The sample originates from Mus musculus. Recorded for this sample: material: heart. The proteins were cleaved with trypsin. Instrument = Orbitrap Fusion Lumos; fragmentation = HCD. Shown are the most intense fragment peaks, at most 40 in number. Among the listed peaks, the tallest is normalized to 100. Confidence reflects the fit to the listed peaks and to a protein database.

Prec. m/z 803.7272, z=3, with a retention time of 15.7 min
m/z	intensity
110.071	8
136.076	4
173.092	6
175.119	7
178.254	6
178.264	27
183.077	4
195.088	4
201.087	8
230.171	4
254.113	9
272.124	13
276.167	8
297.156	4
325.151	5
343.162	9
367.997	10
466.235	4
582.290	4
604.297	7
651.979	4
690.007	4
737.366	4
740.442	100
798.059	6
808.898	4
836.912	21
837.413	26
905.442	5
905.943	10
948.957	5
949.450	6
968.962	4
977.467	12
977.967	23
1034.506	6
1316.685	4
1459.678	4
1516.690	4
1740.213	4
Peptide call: EAAALGSHGSC(cam)SSEVEK(tmtpro)ETR
Estimated confidence: highly likely, 90%
Calculated monoisotopic mass: 2408.1563 Da; Error: +1.5 ppm; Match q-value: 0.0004; Residues the ladder does not order: E1-A2, G9-E18
Labelled peaks: 110.071 Imm-H, 173.092 a2, 175.119 y1, 183.077 b2-H2O, 201.087 b2, 254.113 b3-H2O, 272.124 b3, 276.167 y2, 325.151 b4-H2O, 343.162 b4, 582.290 b7-H2O, 737.366 b8, 798.059 parent-NH3 3+, 836.912 y12 2+, 837.413 y12 2+ iso1, 905.442 y13 2+, 905.943 y13 2+ iso1, 948.957 y14 2+, 949.450 y14 2+ iso1, 968.962 y15-NH3 2+, 977.467 y15 2+, 977.967 y15 2+ iso1